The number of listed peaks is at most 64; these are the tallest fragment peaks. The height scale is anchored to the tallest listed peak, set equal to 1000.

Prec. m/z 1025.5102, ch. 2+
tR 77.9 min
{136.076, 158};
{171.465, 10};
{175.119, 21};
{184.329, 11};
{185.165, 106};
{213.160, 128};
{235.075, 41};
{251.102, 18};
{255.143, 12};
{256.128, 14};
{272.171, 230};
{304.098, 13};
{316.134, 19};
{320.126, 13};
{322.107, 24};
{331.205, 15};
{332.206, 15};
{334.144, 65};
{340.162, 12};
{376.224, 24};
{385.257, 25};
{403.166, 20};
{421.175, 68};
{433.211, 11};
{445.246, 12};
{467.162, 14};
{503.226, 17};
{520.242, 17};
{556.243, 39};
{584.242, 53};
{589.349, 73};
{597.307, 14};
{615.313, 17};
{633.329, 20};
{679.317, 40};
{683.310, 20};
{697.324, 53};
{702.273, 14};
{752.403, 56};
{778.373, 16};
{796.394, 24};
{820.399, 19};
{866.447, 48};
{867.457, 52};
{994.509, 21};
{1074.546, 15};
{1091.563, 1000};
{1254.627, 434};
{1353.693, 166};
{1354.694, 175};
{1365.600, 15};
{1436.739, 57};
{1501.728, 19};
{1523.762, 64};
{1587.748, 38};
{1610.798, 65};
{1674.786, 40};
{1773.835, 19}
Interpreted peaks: 1091.563 is y9, 1254.627 is y10, 272.171 is y2, 1354.694 is y11 isotope, 1353.693 is y11, 136.076 is immonium Y, 213.160 is b2, 185.165 is a2, 589.349 is y5, 421.175 is internal SSM(+15.99)V, 334.144 is internal SM(+15.99)V, 1610.798 is y14-CH4SO, 1523.762 is y13-CH4SO, 1436.739 is y12-CH4SO, 752.403 is y6, 697.324 is b6, 867.457 is y7 isotope, 866.447 is y7, 235.075 is internal SM(+15.99), 1674.786 is y14, 679.317 is b6-H2O, 1587.748 is y13, 385.257 is y3, 376.224 is b3, 796.394 is b7, 322.107 is internal SSM(+15.99), 175.119 is y1, 994.509 is y8, 633.329 is b6-CH4SO, 316.134 is internal SM(+15.99)V-H2O, 251.102 is internal YS, 503.226 is internal YPQN, 778.373 is b7-H2O, 1074.546 is y9-NH3, 304.098 is internal SSM(+15.99)-H2O, 340.162 is internal PQN, 255.143 is y2-NH3, 445.246 is b4-H2O
Top hit: VLYSSM(+15.99)VYPQNYGFIPR (prob. 0.99)
Mods: oxidation on M6
Elemental formula: C96H140N22O26S
Monoisotopic mass: 2049.0030 Da
Error: +1.4 ppm
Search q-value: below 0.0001
Protein: inorganic diphosphatase (A0A3Q7IRG5)
Position in protein: 48-64
Stretches of unproven order: V1-L2, S5-M6, G13-F14

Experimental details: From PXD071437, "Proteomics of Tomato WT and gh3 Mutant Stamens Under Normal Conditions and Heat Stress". The biological material was derived from Solanum lycopersicum. The sample: strain: Micro-Tom; material: stamens from 10 mm floral buds. The peptides come from proteins digested with trypsin. The instrument in this experiment was Q Exactive.